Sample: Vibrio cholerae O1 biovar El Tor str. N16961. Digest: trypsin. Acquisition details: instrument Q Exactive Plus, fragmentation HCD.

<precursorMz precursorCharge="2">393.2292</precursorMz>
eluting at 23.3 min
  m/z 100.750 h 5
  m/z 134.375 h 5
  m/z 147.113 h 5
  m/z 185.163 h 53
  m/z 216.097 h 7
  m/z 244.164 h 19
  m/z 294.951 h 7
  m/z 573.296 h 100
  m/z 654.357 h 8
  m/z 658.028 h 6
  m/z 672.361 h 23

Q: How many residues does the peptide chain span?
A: The peptide has 7 residues.

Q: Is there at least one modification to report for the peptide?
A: No, none to report.

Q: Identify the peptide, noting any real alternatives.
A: LVTNNPK
Conf.: 0.99
Other possibilities: n/a

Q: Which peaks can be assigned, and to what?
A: y1 147.11, a2 185.16, int. TN 216.10, y2 244.16, y5 573.30, y6-H2O 654.36, y6 672.36

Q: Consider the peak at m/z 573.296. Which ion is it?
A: The ion at m/z 573.296 is y5, corresponding to the last 5 residues (TNNPK), charge 1+.